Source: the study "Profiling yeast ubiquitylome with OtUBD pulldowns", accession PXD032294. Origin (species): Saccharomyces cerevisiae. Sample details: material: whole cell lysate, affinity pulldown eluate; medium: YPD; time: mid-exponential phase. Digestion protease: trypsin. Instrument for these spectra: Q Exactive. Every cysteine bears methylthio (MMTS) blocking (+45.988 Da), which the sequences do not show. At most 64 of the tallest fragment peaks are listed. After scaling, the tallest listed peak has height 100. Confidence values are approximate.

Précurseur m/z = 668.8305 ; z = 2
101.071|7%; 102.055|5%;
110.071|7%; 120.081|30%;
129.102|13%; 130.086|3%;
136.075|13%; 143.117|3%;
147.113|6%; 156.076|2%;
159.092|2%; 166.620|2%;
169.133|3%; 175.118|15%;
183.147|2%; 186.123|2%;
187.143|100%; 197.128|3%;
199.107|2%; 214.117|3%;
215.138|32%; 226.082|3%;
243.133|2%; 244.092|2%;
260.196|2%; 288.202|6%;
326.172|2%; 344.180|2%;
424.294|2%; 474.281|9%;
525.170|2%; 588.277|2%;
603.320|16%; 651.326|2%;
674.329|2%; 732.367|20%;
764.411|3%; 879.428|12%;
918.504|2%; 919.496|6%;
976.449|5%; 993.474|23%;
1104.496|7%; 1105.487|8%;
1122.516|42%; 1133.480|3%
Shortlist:
* TLENFEEWLR, firm, 99%
Modifications: none
Calculated mass: 1335.6459 Da
Precursor error: +0.4 ppm
Matched intensity: 79%
Bond coverage: 8 of 9
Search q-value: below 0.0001
Protein: Protein transport protein SEC39 (SEC39, Q12745)
Location: 116-125
Protein's organism: Saccharomyces cerevisiae
Stretches of unproven order: T1-L2
Marked peaks:
- 175.118: y1
- 288.202: y2
- 474.281: y3
- 603.320: y4
- 732.367: y5
- 879.428: y6
- 993.474: y7
- 1122.516: y8
- 215.138: b2
- 344.180: b3
- 976.449: y7-NH3
- 1104.496: y8-H2O
- 1105.487: y8-NH3
- 197.128: b2-H2O
- 326.172: b3-H2O
- 187.143: a2
- 226.082: internal EN-H2O
- 243.133: internal LE
- 244.092: internal EN
- 102.055: E immonium
- 120.081: F immonium
- 159.092: W immonium